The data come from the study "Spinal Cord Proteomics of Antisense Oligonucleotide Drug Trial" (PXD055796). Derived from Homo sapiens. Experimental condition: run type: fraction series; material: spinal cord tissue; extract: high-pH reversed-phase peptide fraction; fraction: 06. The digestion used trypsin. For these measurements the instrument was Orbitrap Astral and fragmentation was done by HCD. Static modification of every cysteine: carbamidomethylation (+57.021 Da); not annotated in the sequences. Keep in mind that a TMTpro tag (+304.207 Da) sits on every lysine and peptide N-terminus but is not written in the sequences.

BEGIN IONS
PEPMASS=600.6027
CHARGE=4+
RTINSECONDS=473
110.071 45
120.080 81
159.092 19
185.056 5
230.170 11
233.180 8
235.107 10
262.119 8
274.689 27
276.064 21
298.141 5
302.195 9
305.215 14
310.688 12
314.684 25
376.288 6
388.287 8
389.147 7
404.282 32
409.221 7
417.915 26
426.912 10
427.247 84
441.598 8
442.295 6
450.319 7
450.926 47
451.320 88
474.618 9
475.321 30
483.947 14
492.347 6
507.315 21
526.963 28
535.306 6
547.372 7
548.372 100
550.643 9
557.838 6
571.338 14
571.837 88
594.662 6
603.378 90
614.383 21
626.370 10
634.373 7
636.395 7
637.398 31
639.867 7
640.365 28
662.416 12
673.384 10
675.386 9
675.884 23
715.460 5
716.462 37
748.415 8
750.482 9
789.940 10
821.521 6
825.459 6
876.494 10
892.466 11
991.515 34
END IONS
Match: KFEEHAVEALWK (prob. 0.99)
Modified residues: only the fixed ones | Elemental formula: C94[13C]21H178N20[15N]6O28 | Monoisotopic mass: 2398.3831 Da | Precursor error: -0.6 ppm | Matched intensity: 48% | From protein: Tuberin (TSC2, P49815) | Location: 72-83
Ions assigned:
110.071 H immonium
120.080 F immonium
159.092 W immonium
305.215 intact tag
310.688 y(2)-17^2
427.247 b(5)^3
450.926 b(6)^3
451.320 y(1)
483.947 b(7)^3
507.315 b(3)^2
526.963 b(8)^3
550.643 b(9)^3
571.837 b(4)^2
637.398 y(2)
640.365 b(5)^2
675.884 b(6)^2
750.482 y(3)
789.940 b(8)^2
821.521 y(4)
825.459 b(9)^2
Further peaks fit a co-eluting peptide: VAQLCDFNPK (3+, m/z 600.67): b(2) 475.321, y(2) 548.372, b(3) 603.378, y(3) 662.416, b(4) 716.462, b(5) 876.494, b(6) 991.515